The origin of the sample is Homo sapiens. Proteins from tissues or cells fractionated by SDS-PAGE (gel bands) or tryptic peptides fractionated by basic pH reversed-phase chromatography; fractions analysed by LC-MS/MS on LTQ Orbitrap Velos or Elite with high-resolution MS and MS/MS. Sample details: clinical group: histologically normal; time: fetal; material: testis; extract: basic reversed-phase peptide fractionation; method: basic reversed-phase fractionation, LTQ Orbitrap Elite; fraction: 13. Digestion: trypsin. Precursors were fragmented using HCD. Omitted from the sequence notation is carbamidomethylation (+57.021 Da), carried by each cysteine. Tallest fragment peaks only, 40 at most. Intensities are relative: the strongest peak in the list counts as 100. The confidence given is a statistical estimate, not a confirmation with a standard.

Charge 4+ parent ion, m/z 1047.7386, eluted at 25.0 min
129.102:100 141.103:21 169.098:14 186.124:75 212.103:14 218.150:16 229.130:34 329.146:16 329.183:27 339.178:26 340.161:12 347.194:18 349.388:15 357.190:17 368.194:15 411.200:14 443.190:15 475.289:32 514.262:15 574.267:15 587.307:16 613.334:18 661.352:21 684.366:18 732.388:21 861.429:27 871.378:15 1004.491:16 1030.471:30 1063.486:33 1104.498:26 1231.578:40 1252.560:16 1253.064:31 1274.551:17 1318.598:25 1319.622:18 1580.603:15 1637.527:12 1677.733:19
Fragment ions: y2 +AK at 218.150, y3 +E at 347.194, y4 +K at 475.289, y6 +GE at 661.352, y7 +A at 732.388, y8 +E at 861.429, y10 +SD at 1063.486, y12 +PA at 1231.578, y12^3 at 411.200, y13 +S at 1318.598, y16 +TEE at 1677.733, y24^2 at 1252.560, b2 +[Carbamyl]-GK at 229.130, b3 +Q at 357.190, y1-H2O at 129.102, y3-H2O at 329.183, y5-NH3 at 587.307, b2-NH3 at 212.103, b3-H2O at 339.178, b3-NH3 at 340.161, int. PA-CO at 141.103, int. PA at 169.098, int. QAE at 329.146, int. ANQE at 443.190, y24^2 M+1 at 1253.064
First choice: [Carbamyl]-GKQAEVANQETKEDLPAENGETKTEESPASDEAGEKEAK
Probability correct: 0.75
Other contenders: GKQAEVANQETK[Carbamyl]EDLPAENGETKTEESPASDEAGEKEAK, 0.10
Localization is not certain.
Species: Homo sapiens
Neutral mass: 4186.925 Da